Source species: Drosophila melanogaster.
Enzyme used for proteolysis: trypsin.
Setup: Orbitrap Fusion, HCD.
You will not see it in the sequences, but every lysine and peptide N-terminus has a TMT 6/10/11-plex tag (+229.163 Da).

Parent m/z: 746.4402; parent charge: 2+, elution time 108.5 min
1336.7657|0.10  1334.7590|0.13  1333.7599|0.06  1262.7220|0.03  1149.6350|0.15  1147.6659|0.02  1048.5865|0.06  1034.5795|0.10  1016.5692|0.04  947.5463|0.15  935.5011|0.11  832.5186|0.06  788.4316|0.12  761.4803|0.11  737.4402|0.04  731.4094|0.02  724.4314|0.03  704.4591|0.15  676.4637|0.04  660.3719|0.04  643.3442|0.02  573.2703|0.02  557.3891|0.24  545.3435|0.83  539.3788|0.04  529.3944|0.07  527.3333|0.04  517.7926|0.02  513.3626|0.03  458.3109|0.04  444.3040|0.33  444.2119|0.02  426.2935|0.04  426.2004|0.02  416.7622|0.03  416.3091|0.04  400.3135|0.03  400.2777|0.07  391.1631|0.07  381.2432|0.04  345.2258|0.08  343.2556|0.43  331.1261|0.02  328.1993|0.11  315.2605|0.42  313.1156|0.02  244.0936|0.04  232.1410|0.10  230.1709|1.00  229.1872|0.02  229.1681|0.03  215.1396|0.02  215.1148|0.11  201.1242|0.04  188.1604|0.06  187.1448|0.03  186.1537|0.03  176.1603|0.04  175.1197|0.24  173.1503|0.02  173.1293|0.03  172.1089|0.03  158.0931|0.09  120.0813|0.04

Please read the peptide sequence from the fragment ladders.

Taking the precursor at m/z 746.4402 with its charge of 2+, we get a neutral mass of 1490.866 Da.

y-ion ladder, read starting at the C-terminus, from H2O plus a proton (19.018):
y1 175.1197: +156.1019 = R
y2 232.1410: +57.0213 = G
y3 345.2258: +113.0848 = L/I
y4 458.3109: +113.0851 = L/I
y5 545.3435: +87.0326 = S
y6 660.3719: +115.0284 = D
y7 731.4094: +71.0375 = A
y8 788.4316: +57.0222 = G
y9 935.5011: +147.0695 = F
y10 1048.5865: +113.0854 = L/I
y11 1149.6350: +101.0485 = T
Last y -> MH+ (whole peptide): 342.24 = L/I with the terminal +229.16

b-ion ladder, read starting at the N-terminus, from a single proton (1.007):
b1 343.2556: +342.2483 = L/I with the terminal +229.16
b2 444.3040: +101.0484 = T
b3 557.3891: +113.0851 = L/I
b4 704.4591: +147.0700 = F
b5 761.4803: +57.0212 = G
b6 832.5186: +71.0383 = A
b7 947.5463: +115.0277 = D
b8 1034.5795: +87.0332 = S
b9 1147.6659: +113.0864 = L/I
The whole peptide (MH+ - H2O) lies 326.20 above the last b ion, matching residues left unassigned

The matched peptide reads ITLFGADSIIGR and has a calculated mass of 1490.866 Da. The masses do not tell L from I, so that choice is not read from the ladders.

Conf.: confident
Marked peaks:
120.0813	immonium F
158.0931	y1-NH3
173.1293	int(SI-CO)
175.1197	y1
187.1448	int(TL-CO)
201.1242	int(SI)
215.1148	y2-NH3
215.1396	int(TL)
230.1709	whole tag
232.1410	y2
244.0936	int(GAD)
315.2605	a1
328.1993	y3-NH3
331.1261	int(GADS)
343.2556	b1
345.2258	y3
391.1631	int(FGAD)
416.3091	a2
426.2935	b2-H2O
444.3040	b2
458.3109	y4
527.3333	y5-H2O
529.3944	a3
539.3788	b3-H2O
545.3435	y5
557.3891	b3
643.3442	y6-NH3
660.3719	y6
676.4637	a4
704.4591	b4
731.4094	y7
737.4402	p-H2O 2+
761.4803	b5
788.4316	y8
832.5186	b6
935.5011	y9
947.5463	b7
1016.5692	b8-H2O
1034.5795	b8
1048.5865	y10
1147.6659	b9
1149.6350	y11